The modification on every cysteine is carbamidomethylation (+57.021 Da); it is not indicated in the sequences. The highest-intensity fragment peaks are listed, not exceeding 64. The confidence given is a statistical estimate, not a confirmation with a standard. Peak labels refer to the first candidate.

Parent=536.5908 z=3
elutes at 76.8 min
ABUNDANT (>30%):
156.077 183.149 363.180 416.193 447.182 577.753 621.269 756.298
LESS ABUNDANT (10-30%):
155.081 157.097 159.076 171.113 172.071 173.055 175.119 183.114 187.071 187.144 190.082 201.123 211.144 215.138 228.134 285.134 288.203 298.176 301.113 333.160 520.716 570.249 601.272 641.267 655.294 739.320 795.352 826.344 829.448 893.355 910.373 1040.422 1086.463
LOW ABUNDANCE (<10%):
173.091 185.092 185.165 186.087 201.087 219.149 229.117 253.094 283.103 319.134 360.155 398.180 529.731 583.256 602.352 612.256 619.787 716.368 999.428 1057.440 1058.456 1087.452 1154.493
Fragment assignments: y1+ 156.077; b2+ 157.097; int PIS 298.176; int PFD 360.155; y7++ 398.180; y3+ 416.193; y8-NH3++ 447.182; y9-NH3++ 520.716; y10++ 577.753; y5+ 601.272; y11++ 621.269; y7+ 795.352; y8-NH3+ 893.355; y8+ 910.373; y9-NH3+ 1040.422; y9+ 1057.440; y10+ 1154.493
ID: GVPISPFDGHGQPYH (prob. 0.99)
Modifications: none
Chemical formula: C74H102N20O21
Precursor error: -1.4 ppm
Backbone bonds with an ion: 9 of 14
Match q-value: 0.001
Protein: Crotonyl-CoA reductase (ccrA, Q5LXF6)
Position in protein: 86-100

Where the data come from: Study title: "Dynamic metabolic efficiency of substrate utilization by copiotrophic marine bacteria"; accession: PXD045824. Organisms in this study: Alteromonas macleodii and Ruegeria pomeroyi DSS-3. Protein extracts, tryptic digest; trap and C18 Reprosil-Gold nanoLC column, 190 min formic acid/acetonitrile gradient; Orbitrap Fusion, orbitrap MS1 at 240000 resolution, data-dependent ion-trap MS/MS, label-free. Experimental condition: strain: DSS-3; material: cells; medium: acetate. Digest: trypsin. Data were collected on Orbitrap Fusion.